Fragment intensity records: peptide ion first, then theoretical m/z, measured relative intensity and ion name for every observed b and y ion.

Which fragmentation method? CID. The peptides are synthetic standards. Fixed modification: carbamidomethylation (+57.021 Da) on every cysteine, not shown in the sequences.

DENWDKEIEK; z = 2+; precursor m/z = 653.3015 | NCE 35
245.077 12 b2
276.155 11 y2
323.692 1 y5++
359.120 12 b3
381.206 1 y6++
389.239 18 y3
394.664 1 b6++
474.245 6 y7++
515.727 1 b8++
518.282 20 y4
531.267 89 y8++
545.199 9 b4
580.249 2 b9++
595.788 100 y9++
646.377 37 y5
660.226 4 b5
761.404 37 y6
788.321 3 b6
917.364 21 b7
947.483 28 y7
1030.448 24 b8
1061.526 11 y8
1159.490 28 b9

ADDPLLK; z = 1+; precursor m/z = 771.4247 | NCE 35
260.197 5 y2
373.281 2 y3
399.151 2 b4
470.334 100 y4
512.235 11 b5
585.361 41 y5
625.319 36 b6

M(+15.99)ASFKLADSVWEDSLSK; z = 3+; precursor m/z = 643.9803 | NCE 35
219.080 3 b2
432.709 36 y7++
434.261 10 y4
440.715 8 b8++
482.243 5 y8++
484.231 13 b9++
525.759 8 y9++
533.766 23 b10++
549.288 13 y5
581.275 5 b5
583.272 5 y10++
618.791 5 y11++
626.805 26 b11++
678.330 31 y6
691.326 13 b12++
694.359 3 b6
739.380 5 y13++
748.840 8 b13++
765.396 5 b7
792.356 8 b14++
812.914 5 y14++
848.898 5 b15++
856.430 18 y15++
864.410 100 y7
880.423 5 b8
891.949 3 y16++
892.414 10 b16++
963.478 5 y8
967.455 10 b9
1050.510 3 y9
1066.524 23 b10

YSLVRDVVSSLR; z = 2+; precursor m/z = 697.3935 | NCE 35
251.103 3 b2
288.203 6 y2
364.187 6 b3
375.235 8 y3
462.267 31 y4
463.255 6 b4
466.764 8 b8++
510.280 3 b9++
515.804 14 y9++
561.336 25 y5
572.346 14 y10++
610.338 6 b11++
615.862 14 y11++
619.356 28 b5
660.404 100 y6
734.383 81 b6
775.431 58 y7
833.452 17 b7
932.520 47 b8
1019.552 22 b9
1106.584 19 b10
1219.668 53 b11

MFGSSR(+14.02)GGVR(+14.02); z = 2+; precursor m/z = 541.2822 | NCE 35
189.135 50 y1
279.116 16 b2
286.685 4 y5++
288.203 3 y2
330.201 6 y6++
336.138 17 b3
340.663 2 b6++
345.224 8 y3
369.174 2 b7++
373.717 10 y7++
402.246 80 y4
423.170 6 b4
447.219 15 b9++
475.762 15 y9++
510.202 31 b5
572.363 2 y5
659.395 3 y6
680.318 12 b6
737.340 6 b7
746.427 5 y7
794.361 9 b8
803.448 3 y8
893.430 100 b9

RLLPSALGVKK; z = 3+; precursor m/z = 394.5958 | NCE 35
147.113 5 y1
216.152 4 y4++
240.668 3 b4++
270.192 5 b2
272.694 30 y5++
275.208 8 y2
284.184 3 b5++
308.213 9 y6++
319.703 4 b6++
374.276 9 y3
376.245 7 b7++
383.277 34 b3
400.255 1 y8++
404.756 2 b8++
431.298 100 y4
454.290 1 b9++
518.337 2 b10++
544.382 30 y5
567.361 15 b5
615.419 8 y6
638.398 71 b6
702.451 5 y7
751.482 3 b7
799.504 1 y8
808.504 2 b8
907.572 4 b9